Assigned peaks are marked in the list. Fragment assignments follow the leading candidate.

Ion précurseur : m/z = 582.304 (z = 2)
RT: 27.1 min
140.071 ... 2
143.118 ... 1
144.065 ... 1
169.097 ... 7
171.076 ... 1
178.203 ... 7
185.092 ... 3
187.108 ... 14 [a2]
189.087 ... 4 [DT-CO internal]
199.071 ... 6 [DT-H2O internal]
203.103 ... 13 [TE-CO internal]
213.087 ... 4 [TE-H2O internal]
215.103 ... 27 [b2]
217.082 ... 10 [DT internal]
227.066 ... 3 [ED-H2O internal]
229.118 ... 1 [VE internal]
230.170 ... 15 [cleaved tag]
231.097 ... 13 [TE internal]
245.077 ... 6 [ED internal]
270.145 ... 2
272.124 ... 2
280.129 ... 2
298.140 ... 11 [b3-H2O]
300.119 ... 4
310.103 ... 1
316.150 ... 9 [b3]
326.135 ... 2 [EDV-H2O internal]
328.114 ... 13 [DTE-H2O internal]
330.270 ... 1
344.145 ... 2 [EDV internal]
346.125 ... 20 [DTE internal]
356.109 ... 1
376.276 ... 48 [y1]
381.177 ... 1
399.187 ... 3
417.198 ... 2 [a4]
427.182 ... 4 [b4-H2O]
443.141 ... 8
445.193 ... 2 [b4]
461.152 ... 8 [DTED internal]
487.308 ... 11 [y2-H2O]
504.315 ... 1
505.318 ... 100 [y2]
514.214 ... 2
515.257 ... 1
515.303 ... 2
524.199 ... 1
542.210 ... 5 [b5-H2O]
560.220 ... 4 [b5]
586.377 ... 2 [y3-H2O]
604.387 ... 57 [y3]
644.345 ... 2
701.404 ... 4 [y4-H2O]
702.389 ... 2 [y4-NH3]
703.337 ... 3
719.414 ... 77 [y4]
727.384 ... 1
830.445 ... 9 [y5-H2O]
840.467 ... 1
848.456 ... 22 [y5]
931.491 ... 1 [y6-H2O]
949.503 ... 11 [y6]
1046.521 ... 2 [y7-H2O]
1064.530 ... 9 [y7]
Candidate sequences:
  VDTEDVEK[TMT6plex]: 99%
Mods: a TMT 6/10/11-plex tag on K8; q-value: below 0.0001; Protein: SUMO-activating enzyme subunit 1 (Sae1, Q9R1T2); Protein positions: 114-121; Organism: Mus musculus

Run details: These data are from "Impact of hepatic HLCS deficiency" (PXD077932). The sample was obtained from Mus musculus. Sample conditions: run type: fraction series; material: liver; genotype: Hlcs floxed; time: 24 h fasted; tmt mix: eGFP-injected control and iCre-injected Hlcs liver knockout; fraction: 12. The digest was prepared with trypsin. Acquisition: HCD on Orbitrap Fusion Lumos.